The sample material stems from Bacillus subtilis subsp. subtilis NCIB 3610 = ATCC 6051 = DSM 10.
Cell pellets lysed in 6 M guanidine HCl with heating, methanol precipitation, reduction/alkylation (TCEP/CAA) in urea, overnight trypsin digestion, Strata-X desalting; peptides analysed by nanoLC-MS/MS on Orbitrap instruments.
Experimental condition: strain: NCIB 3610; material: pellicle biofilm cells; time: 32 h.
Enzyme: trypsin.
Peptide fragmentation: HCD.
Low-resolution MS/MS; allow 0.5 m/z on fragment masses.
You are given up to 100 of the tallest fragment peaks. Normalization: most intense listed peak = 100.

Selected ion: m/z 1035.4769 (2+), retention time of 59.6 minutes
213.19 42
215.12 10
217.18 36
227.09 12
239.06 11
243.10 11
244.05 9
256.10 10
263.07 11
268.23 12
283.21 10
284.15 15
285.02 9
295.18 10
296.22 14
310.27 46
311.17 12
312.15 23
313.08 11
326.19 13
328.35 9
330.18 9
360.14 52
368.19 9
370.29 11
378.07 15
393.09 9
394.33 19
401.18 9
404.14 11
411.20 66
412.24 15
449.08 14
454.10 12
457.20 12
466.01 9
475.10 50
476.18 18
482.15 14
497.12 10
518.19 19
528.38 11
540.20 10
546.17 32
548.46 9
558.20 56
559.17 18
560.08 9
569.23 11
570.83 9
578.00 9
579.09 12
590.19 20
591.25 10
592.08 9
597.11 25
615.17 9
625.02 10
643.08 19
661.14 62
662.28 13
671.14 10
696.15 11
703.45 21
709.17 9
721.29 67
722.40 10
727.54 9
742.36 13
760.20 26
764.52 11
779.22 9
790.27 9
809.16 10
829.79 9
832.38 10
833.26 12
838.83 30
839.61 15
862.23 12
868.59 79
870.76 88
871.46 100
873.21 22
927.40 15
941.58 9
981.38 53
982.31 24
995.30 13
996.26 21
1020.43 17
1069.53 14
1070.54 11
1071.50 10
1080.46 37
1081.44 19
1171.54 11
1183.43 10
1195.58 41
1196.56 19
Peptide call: ESIPDM(ox)DADVLFYFTYK
ID confidence: almost certain, 99%
Lower-ranked matches: none close
Elemental formula: C96H136N18O31S
Precursor error: +2.6 ppm
Bond coverage: 10 of 16
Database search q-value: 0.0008
Protein: Probable siderophore-binding lipoprotein YfiY (yfiY, O31567)
Protein positions: 246-262
Organism: Bacillus subtilis
Stretches of unproven order: E1-S2, P4-A8, Y16-K17
Annotation:
y14^2 870.76
y6 868.59
y5 721.29
y3 411.20
y4 558.20
y7 981.38
y2 310.27
y9 1195.58
y8 1080.46
b2 217.18
y7 isotope 982.31
b3-H2O 312.15
y9 isotope 1196.56
y8 isotope 1081.44
y4 isotope 559.17
y3 isotope 412.24
b6-H2O 671.14
y5 isotope 722.40
b3 330.18